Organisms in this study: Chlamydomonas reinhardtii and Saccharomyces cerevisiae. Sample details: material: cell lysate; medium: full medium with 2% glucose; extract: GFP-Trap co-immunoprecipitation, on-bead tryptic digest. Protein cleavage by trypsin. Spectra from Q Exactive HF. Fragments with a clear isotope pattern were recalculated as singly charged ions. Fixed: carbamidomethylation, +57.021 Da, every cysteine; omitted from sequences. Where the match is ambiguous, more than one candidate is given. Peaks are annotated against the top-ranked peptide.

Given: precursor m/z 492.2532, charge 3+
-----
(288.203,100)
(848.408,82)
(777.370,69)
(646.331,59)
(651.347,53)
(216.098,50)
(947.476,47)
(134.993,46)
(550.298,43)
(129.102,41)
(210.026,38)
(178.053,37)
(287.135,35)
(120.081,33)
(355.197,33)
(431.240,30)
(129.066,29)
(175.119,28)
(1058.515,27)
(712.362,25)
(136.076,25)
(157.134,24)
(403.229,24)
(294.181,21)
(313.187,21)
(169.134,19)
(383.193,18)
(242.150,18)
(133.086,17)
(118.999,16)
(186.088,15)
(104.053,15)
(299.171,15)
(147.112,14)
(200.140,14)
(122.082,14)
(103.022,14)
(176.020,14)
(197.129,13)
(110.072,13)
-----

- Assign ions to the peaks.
  y1 147.112, y2 294.181, y3 431.240, y5 646.331, y6 777.370, y7 848.408, y8 947.476, b2 216.098, b3 287.135, y1-H2O 129.102, y9-NH3 1058.515, b4-NH3 383.193, internal NA 186.088, internal LQ 242.150, internal NAL 299.171, internal ALQ 313.187, Imm-M 104.053, Imm-H 110.072, Imm-F 120.081

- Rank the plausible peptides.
  * TNALQVAMSQHFK - 0.99

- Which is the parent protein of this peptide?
  Coatomer subunit alpha (COP1, P53622, Saccharomyces cerevisiae), residues 1083 to 1095.